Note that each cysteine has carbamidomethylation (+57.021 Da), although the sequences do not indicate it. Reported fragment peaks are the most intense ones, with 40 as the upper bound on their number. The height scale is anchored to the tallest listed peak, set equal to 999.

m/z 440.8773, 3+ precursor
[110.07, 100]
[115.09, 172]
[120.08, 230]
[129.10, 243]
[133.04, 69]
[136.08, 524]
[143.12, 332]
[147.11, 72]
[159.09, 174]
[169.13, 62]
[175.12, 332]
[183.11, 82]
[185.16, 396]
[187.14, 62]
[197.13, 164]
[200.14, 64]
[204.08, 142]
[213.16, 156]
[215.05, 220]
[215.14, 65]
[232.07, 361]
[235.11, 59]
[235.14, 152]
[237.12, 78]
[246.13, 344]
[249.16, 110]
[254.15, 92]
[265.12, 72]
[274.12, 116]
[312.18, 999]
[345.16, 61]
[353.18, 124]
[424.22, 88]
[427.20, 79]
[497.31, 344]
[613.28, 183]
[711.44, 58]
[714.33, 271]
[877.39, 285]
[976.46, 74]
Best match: ACIVYTWDHR (99%)
PTMs: only the fixed ones; Chemical formula: C59H85N17O16S; Calculated monoisotopic mass: 1319.6081 Da; Cleavages seen: 8 of 9; Protein: Uncharacterized protein (BJF96_g8706, A0A2J8DQX3); Precursor neutral mass: 1319.610 Da; Stretches of unproven order: A1-C2
Matched peaks:
[110.07, 100] = imm H
[115.09, 172] = ?
[120.08, 230] = ?
[129.10, 243] = ?
[133.04, 69] = imm C(cam)
[136.08, 524] = imm Y
[143.12, 332] = ?
[147.11, 72] = ?
[159.09, 174] = imm W
[169.13, 62] = ?
[175.12, 332] = y1
[183.11, 82] = ?
[185.16, 396] = int. IV-CO
[187.14, 62] = ?
[197.13, 164] = ?
[200.14, 64] = ?
[204.08, 142] = a2
[213.16, 156] = int. IV
[215.05, 220] = ?
[215.14, 65] = ?
[232.07, 361] = b2
[235.11, 59] = ?
[235.14, 152] = ?
[237.12, 78] = int. YT-CO
[246.13, 344] = int. CI-CO
[249.16, 110] = ?
[254.15, 92] = ?
[265.12, 72] = int. YT
[274.12, 116] = int. CI
[312.18, 999] = y2
[345.16, 61] = b3
[353.18, 124] = ?
[424.22, 88] = ?
[427.20, 79] = y3
[497.31, 344] = ?
[613.28, 183] = y4
[711.44, 58] = ?
[714.33, 271] = y5
[877.39, 285] = y6
[976.46, 74] = y7

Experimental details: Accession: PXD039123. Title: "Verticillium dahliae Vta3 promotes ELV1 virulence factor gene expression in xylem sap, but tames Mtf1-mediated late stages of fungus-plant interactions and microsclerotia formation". The sample derives from Verticillium dahliae JR2. The study examines how the transcription factor Vta3 of the tomato wilt fungus Verticillium dahliae controls virulence genes and the regulator Mtf1. For proteomics, GFP-Trap pull-downs from the wild type, a free-GFP strain and a Vta3-GFP strain tested whether Mtf1 co-purifies with Vta3. Enzyme used for proteolysis: trypsin. MS/MS acquired on Q Exactive HF. Peaks come from MaxQuant's processed lists, in which most multiply charged fragments are given as 1+.